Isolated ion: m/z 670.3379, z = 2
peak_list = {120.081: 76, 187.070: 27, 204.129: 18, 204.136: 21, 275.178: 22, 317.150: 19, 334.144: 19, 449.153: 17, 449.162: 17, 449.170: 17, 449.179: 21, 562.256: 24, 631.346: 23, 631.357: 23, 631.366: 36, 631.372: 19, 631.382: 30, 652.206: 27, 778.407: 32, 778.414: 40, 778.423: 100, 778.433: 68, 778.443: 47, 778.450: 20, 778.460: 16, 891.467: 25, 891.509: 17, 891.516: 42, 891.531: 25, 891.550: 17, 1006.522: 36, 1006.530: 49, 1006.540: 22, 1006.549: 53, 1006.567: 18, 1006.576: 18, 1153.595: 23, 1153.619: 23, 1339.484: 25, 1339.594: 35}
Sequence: DAFDLFGWLAGK - 99%
Mods: none
Formula: C65H90N14O17
Monoisotopic mass: 1338.6608 Da
Explained intensity: 31%
Bond coverage: 6 of 11
Measured neutral mass: 1338.661 Da
Order not fixed by the main ion series: D1-A2, G7-A10, G11-K12
What each peak is:
120.081	imm(F)
187.070	b2
204.136	y2
334.144	b3
449.170	b4
562.256	b5
631.357	y6
778.423	y7
891.509	y8
1006.540	y9
1153.595	y10

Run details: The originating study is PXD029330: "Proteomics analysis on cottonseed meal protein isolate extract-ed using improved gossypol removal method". Species: Gossypium hirsutum. Experimental condition: material: cottonseed meal protein isolate; treatment: gossypol removal (phosphoric acid in ethanol). Enzyme: trypsin. Mass spectrometer: TripleTOF 6600.